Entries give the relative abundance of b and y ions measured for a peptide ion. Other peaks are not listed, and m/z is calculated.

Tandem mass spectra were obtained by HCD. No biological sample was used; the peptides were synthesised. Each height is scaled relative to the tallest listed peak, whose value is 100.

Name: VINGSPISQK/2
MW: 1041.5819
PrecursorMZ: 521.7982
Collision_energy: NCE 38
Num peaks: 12
147.113 51 y1
213.160 31 b2
275.171 11 y2
286.674 7 y5^2+
327.203 6 b3
362.203 77 y3
475.287 6 y4
572.340 100 y5
659.372 14 y6
716.394 28 y7
830.437 66 y8
943.521 8 y9

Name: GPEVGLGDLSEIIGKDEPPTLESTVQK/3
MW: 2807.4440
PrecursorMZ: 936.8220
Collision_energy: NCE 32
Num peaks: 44
147.113 6 y1
155.081 45 b2
275.171 11 y2
284.124 100 b3
374.240 9 y3
383.193 14 b4
440.214 7 b5
475.287 6 y4
501.777 3 y9^2+
550.303 20 y10^2+
553.298 8 b6
562.320 14 y5
691.362 9 y6
725.346 4 b8
736.386 1 y13^2+
764.896 6 y14^2+
804.446 6 y7
821.438 6 y15^2+
838.430 4 b9
855.433 2 b17^2+
877.980 3 y16^2+
905.494 3 y8
925.463 3 b10
942.502 2 y17^2+
986.018 3 y18^2+
1002.547 12 y9
1042.560 5 y19^2+
1054.505 3 b11
1099.599 45 y10
1100.073 3 y20^2+
1128.584 15 y21^2+
1167.589 2 b12
1185.126 5 y22^2+
1213.637 24 y23^2+
1228.642 7 y11
1263.171 7 y24^2+
1280.673 2 b13
1327.692 9 y25^2+
1343.669 12 y12
1471.764 4 y13
1528.785 16 y14
1641.869 7 y15
1709.859 1 b17
1754.953 2 y16

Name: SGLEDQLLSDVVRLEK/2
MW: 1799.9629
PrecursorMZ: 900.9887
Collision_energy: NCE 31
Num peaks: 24
147.113 21 y1
258.145 38 b3
276.155 5 y2
387.187 20 b4
389.239 7 y3
502.214 25 b5
545.341 27 y4
630.273 22 b6
644.409 22 y5
650.385 8 y11^2+
706.873 7 b13^2+
707.899 5 y12^2+
743.357 26 b7
743.477 27 y6
763.415 5 b14^2+
772.420 15 y13^2+
856.441 7 b8
857.473 8 y15^2+
858.504 37 y7
945.536 100 y8
1058.620 100 y9
1171.704 50 y10
1299.763 16 y11
1414.790 18 y12

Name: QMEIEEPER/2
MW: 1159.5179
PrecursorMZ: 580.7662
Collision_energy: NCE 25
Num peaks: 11
175.119 9 y1
260.106 14 b2
304.162 2 y2
386.695 11 y6^2+
389.149 10 b3
401.214 60 y3
530.257 45 y4
659.299 100 y5
772.384 43 y6
901.426 53 y7
1032.467 11 y8

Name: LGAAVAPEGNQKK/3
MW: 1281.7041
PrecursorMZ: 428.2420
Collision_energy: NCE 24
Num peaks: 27
147.113 4 y1
171.113 62 b2
242.150 42 b3
259.158 1 y4^2+
275.208 2 y2
287.669 4 y5^2+
313.187 16 b4
352.190 1 y6^2+
400.717 100 y7^2+
403.266 1 y3
412.255 6 b5
436.235 56 y8^2+
483.293 3 b6
485.769 28 y9^2+
517.309 1 y4
521.288 29 y10^2+
556.807 33 y11^2+
568.807 1 b12^2+
574.331 10 y5
580.345 1 b7
585.317 78 y12^2+
703.373 5 y6
766.409 1 b9
800.426 55 y7
871.463 21 y8
970.532 3 y9
1041.569 1 y10

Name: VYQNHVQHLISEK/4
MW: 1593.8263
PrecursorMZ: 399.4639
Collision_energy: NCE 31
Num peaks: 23
147.113 61 y1
182.097 5 y3^2+
263.139 5 b2
276.155 20 y2
363.187 100 y3
363.711 12 y6^2+
391.198 3 b3
402.219 2 y10^3+
435.217 2 b7^2+
476.271 73 y4
477.274 26 y8^2+
499.260 15 y12^3+
503.746 8 b8^2+
545.804 23 y9^2+
589.356 40 y5
602.825 30 y10^2+
642.299 14 b5
666.855 8 y11^2+
726.414 24 y6
854.473 14 y7
869.426 8 b7
953.541 20 y8
1090.600 4 y9